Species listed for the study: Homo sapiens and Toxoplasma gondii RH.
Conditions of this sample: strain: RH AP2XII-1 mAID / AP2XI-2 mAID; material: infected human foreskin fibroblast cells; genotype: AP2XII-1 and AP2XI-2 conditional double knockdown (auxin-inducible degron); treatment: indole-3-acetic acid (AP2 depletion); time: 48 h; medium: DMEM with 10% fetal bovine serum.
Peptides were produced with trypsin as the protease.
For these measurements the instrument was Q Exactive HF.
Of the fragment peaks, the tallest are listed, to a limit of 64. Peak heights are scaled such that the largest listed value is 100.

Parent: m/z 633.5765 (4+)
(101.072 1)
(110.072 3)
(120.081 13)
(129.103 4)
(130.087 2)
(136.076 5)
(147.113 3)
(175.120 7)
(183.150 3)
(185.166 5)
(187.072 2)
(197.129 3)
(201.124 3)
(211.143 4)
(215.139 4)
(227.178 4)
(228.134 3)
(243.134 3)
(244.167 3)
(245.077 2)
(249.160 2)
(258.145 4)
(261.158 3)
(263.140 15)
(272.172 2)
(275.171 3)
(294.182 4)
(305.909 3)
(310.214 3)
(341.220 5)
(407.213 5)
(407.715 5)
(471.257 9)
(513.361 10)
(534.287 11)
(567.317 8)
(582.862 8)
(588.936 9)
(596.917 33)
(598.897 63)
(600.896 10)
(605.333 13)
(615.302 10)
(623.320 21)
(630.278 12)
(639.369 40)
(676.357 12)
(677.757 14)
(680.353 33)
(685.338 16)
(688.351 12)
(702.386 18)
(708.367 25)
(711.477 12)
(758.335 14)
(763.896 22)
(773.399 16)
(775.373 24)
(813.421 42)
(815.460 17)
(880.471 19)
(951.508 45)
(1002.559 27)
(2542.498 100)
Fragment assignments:
  147.113 y1 +K
  275.171 y2 +Q
  534.287 y5 +TGT
  605.333 y6 +A
  676.357 y7 +A
  813.421 y8 +H
  407.213 y8++
  623.320 y12++
  708.367 y14++ +GL
  775.373 b7
  129.103 y1-H2O
  130.087 y1-NH3
  258.145 y2-NH3
  763.896 y15-H2O++
  758.335 b7-NH3
  185.166 a2
  101.072 imm. Q
  110.072 imm. H
  120.081 imm. F
  407.715 y8++ 13C
Matches:
  VIDENFGLVEGLMTTVHAATGTQK 90%
Mods: none; Elemental formula: C110H179N29O37S; Theoretical neutral mass: 2530.2737 Da; Share of listed intensity explained: 27%; Backbone bonds with an ion: 9 of 23